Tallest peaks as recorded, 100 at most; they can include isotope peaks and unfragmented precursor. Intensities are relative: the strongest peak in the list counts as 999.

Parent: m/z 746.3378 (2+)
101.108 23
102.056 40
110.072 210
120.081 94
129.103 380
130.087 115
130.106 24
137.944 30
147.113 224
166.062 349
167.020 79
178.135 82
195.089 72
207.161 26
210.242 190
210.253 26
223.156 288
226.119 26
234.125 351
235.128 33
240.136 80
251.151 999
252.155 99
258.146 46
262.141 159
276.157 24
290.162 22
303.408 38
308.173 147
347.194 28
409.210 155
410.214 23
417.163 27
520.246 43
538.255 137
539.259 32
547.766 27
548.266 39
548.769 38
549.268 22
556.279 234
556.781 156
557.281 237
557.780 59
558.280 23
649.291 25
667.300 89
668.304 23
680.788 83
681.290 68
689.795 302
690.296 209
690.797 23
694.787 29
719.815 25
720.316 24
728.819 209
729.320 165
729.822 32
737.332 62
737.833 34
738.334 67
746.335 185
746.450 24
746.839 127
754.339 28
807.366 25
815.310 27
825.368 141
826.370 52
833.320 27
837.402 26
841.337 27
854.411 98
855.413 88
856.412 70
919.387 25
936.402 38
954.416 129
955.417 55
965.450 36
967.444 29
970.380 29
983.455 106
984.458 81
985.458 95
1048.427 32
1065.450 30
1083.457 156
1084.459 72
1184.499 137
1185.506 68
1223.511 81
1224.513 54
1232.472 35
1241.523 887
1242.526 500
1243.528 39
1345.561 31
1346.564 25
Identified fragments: 251.151 b2, 1241.523 y11, 1242.526 y11 iso1, 129.103 y1-H2O, 689.795 y12++, 223.156 a2, 147.113 y1, 110.072 imm H, 690.296 y12++ iso1, 746.335 p++, 262.141 y2, 1083.457 b10, 409.210 y3, 308.173 b3, 1184.499 y10, 954.416 b9, 746.839 p++ iso1, 130.087 y1-NH3, 252.155 b2 iso1, 120.081 imm F, 680.788 y12-H2O++, 1223.511 y11-H2O, 195.089 int. HG, 1084.459 b10 iso1, 1185.506 y10 iso1, 681.290 y12-H2O++ iso1, 738.334 y6, 737.332 p-H2O++, 955.417 b9 iso1, 1224.513 y11-H2O iso1, 520.246 y4-H2O, 102.056 imm E, 1243.528 y11 iso2, 936.402 b9-H2O, 737.833 p-H2O++ iso1, 1345.561 b12, 1065.450 b10-H2O, 754.339 b7, 417.163 int. GTEE, 1346.564 b12 iso1, 649.291 b6-H2O, 807.366 b8-H2O, 130.106 y1-H2O iso1, 101.108 imm K, 690.797 y12++ iso2, 410.214 y3 iso1, 290.162 b3-H2O
Likeliest peptide: LHGTEESAEEFDK (prob. 0.99)
Modifications: none | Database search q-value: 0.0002 | Organism: Drosophila melanogaster

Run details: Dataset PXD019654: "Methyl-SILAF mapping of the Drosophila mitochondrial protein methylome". Biological source: Drosophila melanogaster. Digested with trypsin. Spectra were acquired by HCD fragmentation.